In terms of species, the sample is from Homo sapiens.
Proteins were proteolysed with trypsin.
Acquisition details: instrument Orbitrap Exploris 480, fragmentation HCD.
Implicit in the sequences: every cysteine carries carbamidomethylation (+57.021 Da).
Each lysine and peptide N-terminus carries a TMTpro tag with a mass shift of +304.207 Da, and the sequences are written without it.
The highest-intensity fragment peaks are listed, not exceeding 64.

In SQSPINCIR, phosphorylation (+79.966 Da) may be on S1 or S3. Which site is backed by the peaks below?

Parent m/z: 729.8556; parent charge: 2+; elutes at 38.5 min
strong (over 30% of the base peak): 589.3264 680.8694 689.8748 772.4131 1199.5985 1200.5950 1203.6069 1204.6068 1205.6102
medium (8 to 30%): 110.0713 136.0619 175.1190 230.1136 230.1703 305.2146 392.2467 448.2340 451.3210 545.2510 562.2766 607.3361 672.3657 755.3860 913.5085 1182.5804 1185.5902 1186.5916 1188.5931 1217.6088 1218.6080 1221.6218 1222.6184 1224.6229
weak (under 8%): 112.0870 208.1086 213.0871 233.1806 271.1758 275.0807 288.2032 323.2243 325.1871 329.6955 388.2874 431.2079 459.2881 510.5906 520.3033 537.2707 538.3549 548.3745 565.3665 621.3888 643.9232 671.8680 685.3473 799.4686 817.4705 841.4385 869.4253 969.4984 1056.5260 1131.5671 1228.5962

The modified site is S3, giving SQS[Phospho]PINCIR. The ion evidence from b1 at 392.2467 and b2 at 520.3033 matches a modified S3 and not a modification on S1.

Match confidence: 99%
Assigned peaks:
m/z 112.0870: imm(R-NH3)
m/z 175.1190: y1
m/z 271.1758: y2-NH3
m/z 288.2032: y2
m/z 305.2146: intact tag
m/z 325.1871: internal-PIN
m/z 392.2467: b1
m/z 431.2079: y3-NH3
m/z 448.2340: y3
m/z 520.3033: b2
m/z 545.2510: y4-NH3
m/z 562.2766: y4
m/z 589.3264: b3-H3PO4
m/z 680.8694: precursor-H3PO4²⁺
m/z 755.3860: y6-NH3
m/z 772.4131: y6
m/z 799.4686: b5-H3PO4
m/z 841.4385: y7-H3PO4
m/z 913.5085: b6-H3PO4
m/z 969.4984: y8-H3PO4